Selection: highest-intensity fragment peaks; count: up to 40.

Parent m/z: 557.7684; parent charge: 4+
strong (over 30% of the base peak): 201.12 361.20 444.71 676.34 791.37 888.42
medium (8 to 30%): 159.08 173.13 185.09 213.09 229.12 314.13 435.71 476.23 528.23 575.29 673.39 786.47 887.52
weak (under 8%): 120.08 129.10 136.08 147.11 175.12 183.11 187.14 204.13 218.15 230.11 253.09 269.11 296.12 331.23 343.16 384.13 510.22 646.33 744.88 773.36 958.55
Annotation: y1 +K (147.11), y2 +G (204.13), b2 +SI (201.12), y1-H2O (129.10), b2-H2O (183.11), a2 (173.13), imm F (120.08), imm Y (136.08)
Possible identities:
1. SIMHDPMAM(ox)RPFLGYNFGK 30%
2. SIMHDPM(ox)AMRPFLGYNFGK 25%
3. SIM(ox)HDPMAMRPFLGYNFGK 5%
4. other 40%
Too few site-determining ions to place the modification firmly.
Precursor neutral mass: 2227.044 Da

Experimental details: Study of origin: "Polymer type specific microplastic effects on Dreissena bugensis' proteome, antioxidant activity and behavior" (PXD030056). The analysed material came from Dreissena rostriformis bugensis. Digestive gland lysed in urea/thiourea/CHAPS buffer, sonicated, reduced, alkylated and trypsin-digested in solution; nano-LC on PepMap C18 (50 cm) with 170 min gradient; Q Exactive HF-X data-dependent acquisition, top 15. The peptides result from digestion with trypsin. MS/MS acquired on Q Exactive HF-X.